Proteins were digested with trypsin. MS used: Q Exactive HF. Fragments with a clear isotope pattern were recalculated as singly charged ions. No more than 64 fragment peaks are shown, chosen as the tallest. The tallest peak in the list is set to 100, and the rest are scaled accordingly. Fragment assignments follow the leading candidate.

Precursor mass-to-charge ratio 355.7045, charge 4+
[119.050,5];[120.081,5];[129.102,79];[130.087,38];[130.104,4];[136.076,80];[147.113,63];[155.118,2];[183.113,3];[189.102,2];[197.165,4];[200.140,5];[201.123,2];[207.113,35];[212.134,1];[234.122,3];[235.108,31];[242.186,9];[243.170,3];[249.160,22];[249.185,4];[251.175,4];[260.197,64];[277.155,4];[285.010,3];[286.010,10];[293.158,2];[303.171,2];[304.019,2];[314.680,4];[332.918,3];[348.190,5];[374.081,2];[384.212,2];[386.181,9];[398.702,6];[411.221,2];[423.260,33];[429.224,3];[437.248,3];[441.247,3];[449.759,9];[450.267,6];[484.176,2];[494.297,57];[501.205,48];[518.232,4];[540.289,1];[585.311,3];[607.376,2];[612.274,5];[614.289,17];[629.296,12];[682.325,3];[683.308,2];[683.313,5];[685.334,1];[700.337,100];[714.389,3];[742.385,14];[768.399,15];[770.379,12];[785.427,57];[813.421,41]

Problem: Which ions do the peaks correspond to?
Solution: y1-H2O = 129.102 | y1-NH3 = 130.087 | y1-H2O M+1 = 130.104 | immonium Y = 136.076 | y1 = 147.113 | b2-NH3 = 183.113 | b2 = 200.140 | int. AY-CO = 207.113 | y3^2+ = 212.134 | int. AY = 235.108 | y2-H2O = 242.186 | y2-NH3 = 243.170 | int. YL-CO = 249.160 | y2 = 260.197 | int. YL = 277.155 | b5^2+ = 293.158 | int. IAY = 348.190 | int. DRN = 386.181 | b7-NH3^2+ = 398.702 | y3 = 423.260 | y4 = 494.297 | int. DRND = 501.205 | b5 = 585.311 | y5 = 607.376 | b6-H2O = 682.325 | b6-NH3 = 683.313 | b6 = 700.337 | a7 = 785.427 | b7 = 813.421

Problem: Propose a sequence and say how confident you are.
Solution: AKDRNDLIAYLK, near certain, 99%

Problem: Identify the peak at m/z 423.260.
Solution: The peak at m/z 423.260 is assigned to y3, which represents the last 3 residues (YLK), charge 1+.

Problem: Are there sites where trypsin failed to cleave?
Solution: 2: after K2 and R4.

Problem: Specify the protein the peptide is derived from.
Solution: Cytochrome c (BJF96_g4246, A0A2J8FGF0), residues 91 to 102.